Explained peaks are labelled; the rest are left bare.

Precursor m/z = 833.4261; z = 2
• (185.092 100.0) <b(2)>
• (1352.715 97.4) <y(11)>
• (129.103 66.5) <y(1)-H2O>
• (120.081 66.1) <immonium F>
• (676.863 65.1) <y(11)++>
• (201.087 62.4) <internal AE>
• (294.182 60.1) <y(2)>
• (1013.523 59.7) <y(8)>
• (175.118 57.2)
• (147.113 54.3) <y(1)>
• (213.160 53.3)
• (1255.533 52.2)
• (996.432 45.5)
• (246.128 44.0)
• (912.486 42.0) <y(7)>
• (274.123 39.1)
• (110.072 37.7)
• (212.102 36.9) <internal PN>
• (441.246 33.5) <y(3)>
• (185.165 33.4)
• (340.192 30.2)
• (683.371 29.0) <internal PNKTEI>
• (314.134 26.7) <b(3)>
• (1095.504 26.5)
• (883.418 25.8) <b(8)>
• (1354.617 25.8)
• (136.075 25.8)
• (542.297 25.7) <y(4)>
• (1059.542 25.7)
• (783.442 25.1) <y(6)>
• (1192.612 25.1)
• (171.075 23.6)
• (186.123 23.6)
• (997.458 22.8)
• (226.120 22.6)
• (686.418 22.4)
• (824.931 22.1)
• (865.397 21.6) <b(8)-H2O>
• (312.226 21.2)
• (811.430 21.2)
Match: [Acetyl]-AAEPNKTEIQTFFK
Confidence: very high
Monoisotopic mass: 1664.8410 Da
Error: -2.0 ppm
Matched intensity: 56%
Bond coverage: 9 of 13
Source protein: ADP-ribosylation factor GTPase-activating protein 2 (ARFGAP2, A1L520)
Residues: 2-15
Species: Bos taurus
Measured neutral mass: 1664.838 Da
Stretches of unproven order: A1-A2, P4-K6, I9-Q10

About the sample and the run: Derived from Bos taurus. Conditions of this sample: strain: Holstein; material: rumen epithelium. Digestion enzyme: trypsin. Data were collected with HCD fragmentation on Q Exactive HF.